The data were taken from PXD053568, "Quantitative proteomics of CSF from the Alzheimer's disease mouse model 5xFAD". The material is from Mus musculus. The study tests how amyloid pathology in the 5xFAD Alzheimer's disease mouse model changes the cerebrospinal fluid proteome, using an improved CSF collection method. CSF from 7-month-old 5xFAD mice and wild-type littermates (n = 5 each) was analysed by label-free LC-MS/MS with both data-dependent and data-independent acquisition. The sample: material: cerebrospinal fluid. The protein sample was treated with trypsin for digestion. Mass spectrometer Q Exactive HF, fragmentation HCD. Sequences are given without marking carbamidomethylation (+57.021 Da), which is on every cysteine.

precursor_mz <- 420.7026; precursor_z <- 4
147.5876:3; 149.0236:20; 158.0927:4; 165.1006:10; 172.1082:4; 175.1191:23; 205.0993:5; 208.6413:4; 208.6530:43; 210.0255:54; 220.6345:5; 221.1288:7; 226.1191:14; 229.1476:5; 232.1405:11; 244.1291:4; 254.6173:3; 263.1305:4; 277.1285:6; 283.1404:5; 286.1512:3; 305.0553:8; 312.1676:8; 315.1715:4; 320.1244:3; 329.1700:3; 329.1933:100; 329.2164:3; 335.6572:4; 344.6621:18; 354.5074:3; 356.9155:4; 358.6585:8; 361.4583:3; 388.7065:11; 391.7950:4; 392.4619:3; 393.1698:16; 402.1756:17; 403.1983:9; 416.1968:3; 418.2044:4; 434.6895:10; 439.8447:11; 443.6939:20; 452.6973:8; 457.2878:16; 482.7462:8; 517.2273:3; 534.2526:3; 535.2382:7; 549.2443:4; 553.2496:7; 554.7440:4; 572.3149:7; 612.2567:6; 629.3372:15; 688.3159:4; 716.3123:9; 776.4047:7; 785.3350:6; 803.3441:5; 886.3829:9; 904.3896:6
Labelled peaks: y1 = 175.1191, y2 = 232.1405, y3 = 329.1933, y3^2 = 165.1006, y4 = 457.2878, y4^2 = 229.1476, y5 = 572.3149, y6 = 629.3372, y6^2 = 315.1715, y7 = 776.4047, y7^2 = 388.7065, y9^2 = 482.7462, b2^2 = 147.5876, b3^2 = 205.0993, b5 = 553.2496, b5^2 = 277.1285, b6 = 716.3123, b6^2 = 358.6585, b7 = 803.3441, b7^2 = 402.1756, b8 = 904.3896, b8^2 = 452.6973, b10^2 = 554.7440, b11^2 = 612.2567, y1-NH3 = 158.0927, y3-NH3 = 312.1676, y4-NH3^2 = 220.6345, b5-H2O = 535.2382, b7-H2O = 785.3350, b7-H2O^2 = 393.1698, b8-H2O = 886.3829, b8-H2O^2 = 443.6939, b9-H2O^2 = 517.2273, a6 = 688.3159, parent-H2O^4 = 416.1968, DK internal = 244.1291, FGD internal = 320.1244
Leading candidate: HRDGSYSTFGDKPGR
Estimated confidence: 0.99
Mods: none | Molecular formula: C71H106N24O24 | Calculated monoisotopic mass: 1678.7812 Da | Mass error: +0.1 ppm | Matched intensity: 61% | Cleavages seen: 12 of 14 | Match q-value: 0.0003 | Protein: Alpha-2-macroglobulin-P (A2m, Q6GQT1)